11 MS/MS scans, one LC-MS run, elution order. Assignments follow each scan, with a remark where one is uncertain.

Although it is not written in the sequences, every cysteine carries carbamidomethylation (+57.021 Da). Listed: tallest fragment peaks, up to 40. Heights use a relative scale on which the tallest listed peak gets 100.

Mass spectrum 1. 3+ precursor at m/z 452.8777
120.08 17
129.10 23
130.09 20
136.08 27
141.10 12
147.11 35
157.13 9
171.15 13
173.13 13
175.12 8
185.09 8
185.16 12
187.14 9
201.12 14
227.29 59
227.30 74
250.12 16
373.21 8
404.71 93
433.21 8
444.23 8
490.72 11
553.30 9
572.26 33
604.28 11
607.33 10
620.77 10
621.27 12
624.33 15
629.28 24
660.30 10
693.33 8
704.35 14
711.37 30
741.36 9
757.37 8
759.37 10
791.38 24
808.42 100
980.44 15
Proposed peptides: {"VNYDEENW[+3.9949]RK": "highly likely"}
Ion assignments:
147.11: y(1)
572.26: y(8)^2+
136.08: imm(Y)
629.28: y(9)^2+
129.10: y(1)-18
130.09: y(1)-17
980.44: y(7)
621.27: y(9)-17^2+ isotope
490.72: y(7)^2+
607.33: y(4)
620.77: y(9)-17^2+
433.21: y(6)^2+

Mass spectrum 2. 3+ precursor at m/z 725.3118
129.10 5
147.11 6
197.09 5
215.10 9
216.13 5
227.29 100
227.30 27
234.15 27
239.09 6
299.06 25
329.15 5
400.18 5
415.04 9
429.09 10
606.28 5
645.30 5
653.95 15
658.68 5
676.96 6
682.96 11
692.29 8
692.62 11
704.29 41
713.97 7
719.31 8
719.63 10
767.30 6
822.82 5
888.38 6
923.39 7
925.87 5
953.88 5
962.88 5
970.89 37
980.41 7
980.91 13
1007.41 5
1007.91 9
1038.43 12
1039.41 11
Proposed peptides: {"VDNALQSGNSQESVTEQDSK, carrying a potassium ion in place of a proton (+37.956 Da) at an undetermined site": "about even"}
Ion assignments:
234.15: y(2)
653.95: y(18)^3+
980.91: y(18)^2+ isotope
692.62: y(19)^3+ isotope
215.10: b(2)
719.31: prec-18^3+
692.29: y(19)^3+
980.41: y(18)^2+
923.39: y(17)^2+
147.11: y(1)
767.30: y(14)^2+
129.10: y(1)-18
197.09: b(2)-18
400.18: b(4)
822.82: y(15)-17^2+
606.28: y(5)
329.15: b(3)
216.13: y(2)-18

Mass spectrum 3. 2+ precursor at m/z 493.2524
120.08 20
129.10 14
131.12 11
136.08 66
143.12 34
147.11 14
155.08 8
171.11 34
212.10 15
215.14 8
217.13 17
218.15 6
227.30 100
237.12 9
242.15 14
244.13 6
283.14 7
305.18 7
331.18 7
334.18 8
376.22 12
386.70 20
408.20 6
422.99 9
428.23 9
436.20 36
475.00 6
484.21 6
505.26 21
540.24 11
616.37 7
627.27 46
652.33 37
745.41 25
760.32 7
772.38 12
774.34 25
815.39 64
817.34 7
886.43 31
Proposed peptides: {"VAYFEASAK": "almost certain"}
Ion assignments:
136.08: imm(Y)
815.39: y(7)
652.33: y(6)
171.11: b(2)
143.12: a(2)
886.43: y(8)
505.26: y(5)
120.08: imm(F)
129.10: y(1)-18
147.11: y(1)
376.22: y(4)
334.18: b(3)
305.18: y(3)
408.20: y(7)^2+
244.13: y(5)-18^2+
218.15: y(2)

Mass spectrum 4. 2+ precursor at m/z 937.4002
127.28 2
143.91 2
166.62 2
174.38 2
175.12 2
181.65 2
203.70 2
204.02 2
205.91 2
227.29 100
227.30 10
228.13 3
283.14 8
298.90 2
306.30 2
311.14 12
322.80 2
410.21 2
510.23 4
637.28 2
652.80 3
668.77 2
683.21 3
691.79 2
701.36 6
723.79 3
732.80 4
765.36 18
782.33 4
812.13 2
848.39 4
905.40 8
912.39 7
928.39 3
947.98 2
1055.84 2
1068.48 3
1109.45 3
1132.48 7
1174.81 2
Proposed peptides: {"YFVQGMGYM[+31.9898]PSASM[+15.9949]TR": "less likely", "YFVQGM[+31.9898]GYMPSASM[+15.9949]TR": "less likely"}
Ion assignments (first sequence):
765.36: y(7)
311.14: b(2)
905.40: prec-64^2+
283.14: a(2)
701.36: y(7)-64
782.33: y(14)^2+
510.23: y(4)
732.80: y(13)^2+
928.39: y(8)
723.79: y(13)-18^2+
1109.45: b(9)
668.77: y(12)^2+
410.21: b(3)
175.12: y(1)

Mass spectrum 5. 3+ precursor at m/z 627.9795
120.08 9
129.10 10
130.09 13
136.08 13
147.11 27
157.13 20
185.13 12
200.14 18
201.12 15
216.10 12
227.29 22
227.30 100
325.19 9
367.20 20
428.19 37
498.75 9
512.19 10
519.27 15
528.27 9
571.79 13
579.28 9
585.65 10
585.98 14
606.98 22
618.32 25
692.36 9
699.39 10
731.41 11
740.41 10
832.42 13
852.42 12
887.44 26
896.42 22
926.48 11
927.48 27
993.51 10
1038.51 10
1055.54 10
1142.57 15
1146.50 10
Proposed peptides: {"ALQRVDGM[+15.9949]VGMLM[+31.9898]DGLK": "less likely", "ALQRVDGM[+15.9949]VGM[+31.9898]LMDGLK": "less likely"}
Ion assignments (first sequence):
147.11: y(1)
887.44: b(8)
896.42: y(8)
157.13: a(2)
130.09: y(1)-17
185.13: b(2)
740.41: b(7)
129.10: y(1)-18
579.28: b(11)-17^2+

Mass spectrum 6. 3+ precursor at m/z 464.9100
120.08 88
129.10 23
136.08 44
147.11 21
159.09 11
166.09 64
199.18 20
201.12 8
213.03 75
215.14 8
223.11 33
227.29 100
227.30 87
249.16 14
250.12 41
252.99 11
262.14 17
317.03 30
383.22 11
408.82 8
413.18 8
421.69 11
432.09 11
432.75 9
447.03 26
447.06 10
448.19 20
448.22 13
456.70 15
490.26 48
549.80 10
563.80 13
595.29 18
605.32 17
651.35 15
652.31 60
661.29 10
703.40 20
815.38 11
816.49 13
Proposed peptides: {"KPISTHTVDFTF": "highly likely"}
Ion assignments:
120.08: imm(F)
166.09: y(1)
490.26: b(9)^2+
605.32: b(11)-18^2+
563.80: b(10)^2+
383.22: b(7)^2+
432.75: b(8)^2+

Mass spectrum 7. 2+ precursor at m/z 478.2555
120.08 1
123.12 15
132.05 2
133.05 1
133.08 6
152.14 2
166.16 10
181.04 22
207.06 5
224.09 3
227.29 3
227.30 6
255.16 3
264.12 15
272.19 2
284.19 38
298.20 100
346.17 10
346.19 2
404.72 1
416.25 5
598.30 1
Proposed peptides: none found

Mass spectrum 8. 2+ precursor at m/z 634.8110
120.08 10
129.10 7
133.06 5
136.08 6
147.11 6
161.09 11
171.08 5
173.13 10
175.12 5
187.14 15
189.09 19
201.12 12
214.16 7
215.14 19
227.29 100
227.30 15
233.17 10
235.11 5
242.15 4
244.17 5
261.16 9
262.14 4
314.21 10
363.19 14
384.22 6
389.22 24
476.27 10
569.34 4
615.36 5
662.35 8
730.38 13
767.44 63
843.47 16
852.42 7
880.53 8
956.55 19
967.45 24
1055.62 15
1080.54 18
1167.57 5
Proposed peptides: {"TSLDW[+3.9949]WITDK": "highly likely"}
Ion assignments:
967.45: y(7)
189.09: b(2)
1080.54: y(8)
363.19: y(3)
161.09: a(2)
476.27: y(4)
662.35: y(5)
852.42: y(6)
129.10: y(1)-18
147.11: y(1)
171.08: b(2)-18
1167.57: y(9)
262.14: y(2)

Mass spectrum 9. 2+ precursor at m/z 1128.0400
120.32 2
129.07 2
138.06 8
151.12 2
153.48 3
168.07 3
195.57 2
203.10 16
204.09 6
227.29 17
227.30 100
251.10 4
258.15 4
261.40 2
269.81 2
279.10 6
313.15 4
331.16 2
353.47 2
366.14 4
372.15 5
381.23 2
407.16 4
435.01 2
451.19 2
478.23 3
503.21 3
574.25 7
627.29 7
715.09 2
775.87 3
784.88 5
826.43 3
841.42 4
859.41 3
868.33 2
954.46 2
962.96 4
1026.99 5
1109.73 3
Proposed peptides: {"FGGEHVPNSPFQVTALAGDQPS": "highly likely"}
Ion assignments:
203.10: y(2)
627.29: b(6)
574.25: y(6)
372.15: AGDQ internal
1026.99: b(20)^2+
784.88: b(15)^2+
313.15: y(3)-18
841.42: b(16)^2+
962.96: b(19)^2+
775.87: b(15)-18^2+
859.41: y(9)
503.21: y(5)
331.16: y(3)

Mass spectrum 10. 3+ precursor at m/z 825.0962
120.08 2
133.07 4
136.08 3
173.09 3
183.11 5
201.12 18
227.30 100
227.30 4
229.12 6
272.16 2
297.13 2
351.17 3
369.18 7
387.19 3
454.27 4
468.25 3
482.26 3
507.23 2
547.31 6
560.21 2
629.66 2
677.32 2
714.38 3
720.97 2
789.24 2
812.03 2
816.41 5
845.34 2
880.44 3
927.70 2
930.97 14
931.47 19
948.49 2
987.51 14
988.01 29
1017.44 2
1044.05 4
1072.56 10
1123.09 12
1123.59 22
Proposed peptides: {"EVTGIITQGARN[+0.9840]FGSVQFVASYK": "about even", "EVTGIITQGARNFGSVQ[+0.9840]FVASYK": "less likely"}
Ion assignments (first sequence):
988.01: y(18)^2+ isotope
1123.59: y(21)^2+ isotope
931.47: y(17)^2+ isotope
201.12: a(2)
987.51: y(18)^2+
930.97: y(17)^2+
1123.09: y(21)^2+
1072.56: y(20)^2+
369.18: b(4)-18
229.12: b(2)
1044.05: y(19)^2+
387.19: b(4)
136.08: imm(Y)
714.38: y(6)
482.26: b(5)-18
468.25: y(4)
272.16: TGI internal
120.08: imm(F)

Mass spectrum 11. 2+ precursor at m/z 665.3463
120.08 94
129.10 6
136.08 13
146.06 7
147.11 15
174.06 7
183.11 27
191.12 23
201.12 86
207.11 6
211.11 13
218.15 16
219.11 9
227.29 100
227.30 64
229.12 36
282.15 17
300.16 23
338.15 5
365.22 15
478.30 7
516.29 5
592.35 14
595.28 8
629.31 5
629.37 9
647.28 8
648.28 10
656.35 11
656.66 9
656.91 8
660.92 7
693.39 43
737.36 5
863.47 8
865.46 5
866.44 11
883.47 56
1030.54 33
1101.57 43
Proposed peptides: {"EVAFW[+3.9949]TNLFAK": "highly likely"}
Ion assignments:
120.08: imm(F)
201.12: a(2)
883.47: y(7)
693.39: y(6)
1101.57: y(9)
229.12: b(2)
1030.54: y(8)
191.12: AF-28 internal
300.16: b(3)
282.15: b(3)-18
218.15: y(2)
147.11: y(1)
365.22: y(3)
592.35: y(5)
211.11: b(2)-18
866.44: y(7)-17
219.11: AF internal
478.30: y(4)
129.10: y(1)-18
338.15: FW[+3.9949] internal
865.46: y(7)-18

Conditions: The sample was obtained from Homo sapiens. Digestion of the proteins employed trypsin. Spectra were acquired by HCD fragmentation; the instrument was Orbitrap Exploris 480.